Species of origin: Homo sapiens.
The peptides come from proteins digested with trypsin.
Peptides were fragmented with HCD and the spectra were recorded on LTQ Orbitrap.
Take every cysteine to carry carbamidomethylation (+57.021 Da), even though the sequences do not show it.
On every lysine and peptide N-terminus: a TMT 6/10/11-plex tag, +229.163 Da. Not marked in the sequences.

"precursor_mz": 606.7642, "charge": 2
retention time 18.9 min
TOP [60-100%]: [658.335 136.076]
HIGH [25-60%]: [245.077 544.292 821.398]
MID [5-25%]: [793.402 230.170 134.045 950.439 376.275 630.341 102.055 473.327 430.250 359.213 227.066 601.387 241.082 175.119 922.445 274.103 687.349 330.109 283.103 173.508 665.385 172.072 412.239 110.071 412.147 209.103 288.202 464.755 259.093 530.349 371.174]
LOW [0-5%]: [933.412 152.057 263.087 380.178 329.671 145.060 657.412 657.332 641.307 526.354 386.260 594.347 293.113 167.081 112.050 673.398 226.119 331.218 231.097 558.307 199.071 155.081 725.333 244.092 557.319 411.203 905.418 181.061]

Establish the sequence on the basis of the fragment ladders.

Taking the precursor at m/z 606.7642 with its charge of 2+, we get a neutral mass of 1211.514 Da.

b series | from N-terminus | start H+ (1.007):
b1 359.213: +358.206 = E with the terminal +229.16
b2 430.250: +71.037 = A
b3 544.292: +114.042 = N
b4 658.335: +114.043 = N
b5 821.398: +163.063 = Y
b6 950.439: +129.041 = E
From the final b ion to the full peptide (MH+, water subtracted): 244.07 = a gap consistent with D + E, or M(+15.99) + P

Together the steps give EANNYE(244.07 Da), with each open stretch written as its mass.

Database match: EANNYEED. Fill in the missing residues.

ED accounts for the 244.07 gap (calc. 244.070).
Whole peptide: calculated 1211.515 Da, measured 1211.514.

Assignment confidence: very strong, 99%
Peak annotations: 134.045 [y1], 263.087 [y2], 359.213 [b1], 430.250 [b2], 544.292 [b3], 658.335 [b4], 821.398 [b5], 950.439 [b6], 245.077 [y2-H2O], 412.239 [b2-H2O], 641.307 [b4-NH3], 933.412 [b6-NH3], 331.218 [a1], 630.341 [a4], 793.402 [a5], 922.445 [a6], 231.097 [EE-CO internal], 241.082 [EE-H2O internal], 259.093 [EE internal], 293.113 [YE internal], 102.055 [E immonium], 136.076 [Y immonium], 230.170 [whole tag]